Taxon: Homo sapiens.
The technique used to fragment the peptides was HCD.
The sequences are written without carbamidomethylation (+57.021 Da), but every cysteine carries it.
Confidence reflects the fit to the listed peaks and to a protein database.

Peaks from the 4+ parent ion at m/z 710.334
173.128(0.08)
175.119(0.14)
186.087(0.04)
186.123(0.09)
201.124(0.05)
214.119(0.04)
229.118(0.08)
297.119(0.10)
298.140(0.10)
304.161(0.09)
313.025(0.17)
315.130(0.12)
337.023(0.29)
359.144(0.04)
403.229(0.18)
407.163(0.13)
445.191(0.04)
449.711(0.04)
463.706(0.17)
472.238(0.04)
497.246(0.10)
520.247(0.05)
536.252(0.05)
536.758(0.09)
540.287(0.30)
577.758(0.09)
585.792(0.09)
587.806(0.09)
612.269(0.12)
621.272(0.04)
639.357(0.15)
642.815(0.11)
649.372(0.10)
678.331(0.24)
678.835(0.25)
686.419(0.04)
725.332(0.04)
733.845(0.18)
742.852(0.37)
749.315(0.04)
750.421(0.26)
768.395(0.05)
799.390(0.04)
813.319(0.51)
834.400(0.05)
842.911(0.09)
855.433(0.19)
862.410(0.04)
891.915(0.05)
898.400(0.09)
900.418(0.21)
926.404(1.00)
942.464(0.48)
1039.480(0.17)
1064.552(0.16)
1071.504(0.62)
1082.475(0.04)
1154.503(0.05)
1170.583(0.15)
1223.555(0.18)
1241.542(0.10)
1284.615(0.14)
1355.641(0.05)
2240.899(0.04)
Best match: M(ox)IHDQGDLIDSIEANVESSEVHVER
P(correct): 0.99
PTMs: oxidation on M1
Explained intensity: 79%
Backbone bonds with an ion: 18 of 24
From protein: Syntaxin-12 (STX12, Q86Y82)
Fragment ions:
ion	m/z
int(SI-CO)	173.128
y1	175.119
int(QG)	186.087
int(NV-CO)	186.123
int(SI)	201.124
int(NV)	214.119
int(DL)	229.118
int(EAN-H2O)	297.119
y2	304.161
int(EAN)	315.130
y3	403.229
b7^2	407.163
int(DSIE)	445.191
b8^2	463.706
b9^2	520.247
y9^2	536.252
y4	540.287
b10^2	577.758
y10^2	585.792
b11-H2O^2	612.269
b11^2	621.272
y5	639.357
y11^2	642.815
y12^2	678.331
y12^2+i	678.835
y13-H2O^2	733.845
y13^2	742.852
b7-CH4SO	749.315
y6	768.395
y14^2	799.390
b7	813.319
y15-NH3^2	834.400
y15^2	842.911
y7	855.433
y16-NH3^2	891.915
y16^2	900.418
b8	926.404
y8	942.464
b9	1039.480
y9	1071.504
b10	1154.503
y10	1170.583
b11	1241.542
y11	1284.615
y12	1355.641